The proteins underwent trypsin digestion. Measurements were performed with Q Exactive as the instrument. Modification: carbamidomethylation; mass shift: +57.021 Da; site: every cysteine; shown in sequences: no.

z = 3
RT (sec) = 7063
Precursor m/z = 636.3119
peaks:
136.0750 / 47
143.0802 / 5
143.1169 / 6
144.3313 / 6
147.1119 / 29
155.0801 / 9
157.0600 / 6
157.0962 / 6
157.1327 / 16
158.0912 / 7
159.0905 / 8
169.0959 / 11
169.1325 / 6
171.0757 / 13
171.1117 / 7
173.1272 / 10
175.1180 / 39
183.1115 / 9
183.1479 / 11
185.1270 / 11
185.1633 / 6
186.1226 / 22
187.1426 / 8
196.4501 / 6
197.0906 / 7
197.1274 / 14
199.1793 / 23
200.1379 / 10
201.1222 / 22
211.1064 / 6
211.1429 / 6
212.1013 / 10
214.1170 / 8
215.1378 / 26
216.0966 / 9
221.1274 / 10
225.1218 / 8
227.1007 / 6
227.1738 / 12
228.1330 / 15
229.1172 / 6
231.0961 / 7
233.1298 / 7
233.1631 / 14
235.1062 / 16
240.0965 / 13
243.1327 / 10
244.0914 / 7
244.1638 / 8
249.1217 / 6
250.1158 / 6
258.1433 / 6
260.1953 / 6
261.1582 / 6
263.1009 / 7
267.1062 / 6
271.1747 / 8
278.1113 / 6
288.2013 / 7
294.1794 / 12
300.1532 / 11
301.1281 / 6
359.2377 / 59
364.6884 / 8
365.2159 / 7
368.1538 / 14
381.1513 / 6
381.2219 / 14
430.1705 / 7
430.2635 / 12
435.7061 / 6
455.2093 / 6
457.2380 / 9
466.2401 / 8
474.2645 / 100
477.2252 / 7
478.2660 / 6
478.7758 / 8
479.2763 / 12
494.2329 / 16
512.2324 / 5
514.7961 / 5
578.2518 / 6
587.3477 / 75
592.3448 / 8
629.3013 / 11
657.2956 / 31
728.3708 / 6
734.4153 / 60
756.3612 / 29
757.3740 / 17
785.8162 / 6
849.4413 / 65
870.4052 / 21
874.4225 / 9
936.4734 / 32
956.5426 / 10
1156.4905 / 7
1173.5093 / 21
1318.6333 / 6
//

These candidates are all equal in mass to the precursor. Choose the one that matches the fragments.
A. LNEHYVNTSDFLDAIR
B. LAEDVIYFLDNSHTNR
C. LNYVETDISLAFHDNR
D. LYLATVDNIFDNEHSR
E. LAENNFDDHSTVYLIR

LNEHYVNTSDFLDAIR, candidate A.

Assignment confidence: 0.99
Assigned peaks:
175.1180  y1
288.2013  y2
359.2377  y3
474.2645  y4
587.3477  y5
294.1794  y5²⁺
734.4153  y6
849.4413  y7
936.4734  y8
228.1330  b2
494.2329  b4
657.2956  b5
756.3612  b6
870.4052  b7
435.7061  b7²⁺
1173.5093  b10
158.0912  y1-NH3
271.1747  y2-NH3
457.2380  y4-NH3
211.1064  b2-NH3
477.2252  b8-H2O²⁺
1156.4905  b10-NH3
578.2518  b10-H2O²⁺
200.1379  a2
466.2401  a4
629.3013  a5
728.3708  a6
157.1327  AI-CO internal
185.1270  AI internal
186.1226  VN-CO internal
201.1222  LD-CO internal
214.1170  VN internal
216.0966  NT internal
229.1172  LD internal
233.1631  FL-CO internal
235.1062  DF-CO internal
244.0914  NE internal
261.1582  FL internal
263.1009  DF internal
267.1062  EH internal
300.1532  LDA internal
301.1281  HY internal
381.1513  NEH internal
430.1705  EHY internal
136.0750  immonium Y